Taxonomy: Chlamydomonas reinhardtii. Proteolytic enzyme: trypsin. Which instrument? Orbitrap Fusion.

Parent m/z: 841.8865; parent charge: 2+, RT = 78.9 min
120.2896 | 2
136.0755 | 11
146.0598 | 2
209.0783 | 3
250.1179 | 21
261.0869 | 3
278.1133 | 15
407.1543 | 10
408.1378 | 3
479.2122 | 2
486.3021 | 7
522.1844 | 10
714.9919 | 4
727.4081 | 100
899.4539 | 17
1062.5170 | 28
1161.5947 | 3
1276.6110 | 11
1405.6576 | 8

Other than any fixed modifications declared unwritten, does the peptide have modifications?
No, none.

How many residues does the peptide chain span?
Length: 15 residues.

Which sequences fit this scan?
NYEDVYGDPGSPLTR, secure

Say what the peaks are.
486.3021 = y4; 727.4081 = y7; 899.4539 = y9; 1062.5170 = y10; 1161.5947 = y11; 1276.6110 = y12; 1405.6576 = y13; 278.1133 = b2; 407.1543 = b3; 522.1844 = b4; 261.0869 = b2-NH3; 250.1179 = a2; 408.1378 = YED internal; 136.0755 = Imm-Y

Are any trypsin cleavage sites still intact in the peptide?
Missed cleavages: none.

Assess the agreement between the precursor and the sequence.
The calculated m/z equals 841.8865; accordingly, the error equals 0.0 ppm.